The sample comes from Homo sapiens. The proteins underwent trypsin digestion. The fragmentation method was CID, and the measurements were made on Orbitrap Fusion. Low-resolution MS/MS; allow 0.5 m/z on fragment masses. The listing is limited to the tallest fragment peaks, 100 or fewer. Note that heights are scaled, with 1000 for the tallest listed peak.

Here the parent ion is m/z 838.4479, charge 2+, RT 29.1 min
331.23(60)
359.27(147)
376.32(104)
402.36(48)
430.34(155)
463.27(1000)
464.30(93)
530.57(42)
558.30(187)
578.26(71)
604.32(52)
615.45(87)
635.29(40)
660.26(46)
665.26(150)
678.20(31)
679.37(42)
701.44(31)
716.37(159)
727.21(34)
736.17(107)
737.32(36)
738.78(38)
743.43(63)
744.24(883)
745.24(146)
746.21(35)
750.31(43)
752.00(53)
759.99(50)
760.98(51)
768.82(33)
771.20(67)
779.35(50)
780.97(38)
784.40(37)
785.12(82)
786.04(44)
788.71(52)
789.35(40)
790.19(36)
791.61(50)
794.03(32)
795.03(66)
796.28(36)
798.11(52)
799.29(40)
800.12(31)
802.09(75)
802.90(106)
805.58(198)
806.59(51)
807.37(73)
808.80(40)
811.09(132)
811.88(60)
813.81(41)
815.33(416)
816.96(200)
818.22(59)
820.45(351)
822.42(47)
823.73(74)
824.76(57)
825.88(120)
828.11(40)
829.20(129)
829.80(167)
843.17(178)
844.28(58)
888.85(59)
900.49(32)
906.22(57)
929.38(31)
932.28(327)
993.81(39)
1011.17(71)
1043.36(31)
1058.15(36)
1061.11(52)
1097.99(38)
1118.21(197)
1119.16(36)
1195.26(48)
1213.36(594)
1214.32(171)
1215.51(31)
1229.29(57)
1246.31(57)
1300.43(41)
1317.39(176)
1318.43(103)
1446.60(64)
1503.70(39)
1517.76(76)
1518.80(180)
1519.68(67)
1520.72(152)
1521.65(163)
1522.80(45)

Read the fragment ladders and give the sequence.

The precursor at m/z 838.4479, charge 2+, has a neutral mass of 1674.881 Da.

The y series goes from the C-terminus, and its starting value is water plus a proton (19.018):
y1 376.32: +357.30 = K(+229.16)
y2 463.27: +86.95 = S
y3 578.26: +114.99 = D
y4 665.26: +87.00 = S
y5 736.17: +70.91 = A
y7 932.28: +196.11 = maybe P + V; order not shown
y? 1118.21: +185.93 = maybe W, or A + D, or E + G, or S + V; order not shown
y? 1317.39: +199.18 = maybe A + Q; order not shown
MH+ - last y ion: 358.50 = E with the terminal +229.16

b series read N-terminus first; origin at a proton (1.007):
b2 430.34: +429.33 = maybe A + E, or L/I + S, or T + V, after taking off the terminal +229.16; order not shown
b3 558.30: +127.96 = Q
b? 744.24: +185.94 = maybe W, or A + D, or E + G, or S + V; order not shown
b? 843.17: +98.93 = V
b? 1213.36: +370.19 = an unresolved gap
Subtract the last b ion from the whole peptide (MH+, less water): 444.52 = maybe K(+229.16) + S; order not shown

The complement of y 1317.39 lies 70.83 from b 430.34: A
The complement of y 736.17 lies 97.56 from b 843.17: P

So far the sequence reads [TMT6plex]-EAQ[185.94 Da]VPASDSK[TMT6plex], with masses in place of the unread parts.

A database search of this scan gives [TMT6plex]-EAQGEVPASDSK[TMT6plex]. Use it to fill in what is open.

GE accounts for the 185.94 gap (calc. 186.064).
The peptide's calculated mass is 1674.883 Da.

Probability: 99%
Fragment ions: {"y(1)": 376.32, "y(2)": 463.27, "y(3)": 578.26, "y(4)": 665.26, "y(5)": 736.17, "y(7)": 932.28, "y(9)": 1118.21, "y(11)": 1317.39, "b(2)": 430.34, "b(3)": 558.30, "b(5)": 744.24, "b(6)": 843.17, "b(10)": 1213.36, "y(8)-H2O": 1043.36, "b(5)-NH3": 727.21, "a(1)": 331.23, "a(5)": 716.37, "b(1) or y(1)-NH3": 359.27, "a(6) or y(6)-H2O": 815.33, "prec-H2O(2+)": 829.20, "y(2) M+1": 464.30, "y(5) M+1": 737.32, "b(5) M+1": 745.24, "b(6) M+1": 844.28, "y(9) M+1": 1119.16, "b(10) M+1": 1214.32, "y(11) M+1": 1318.43}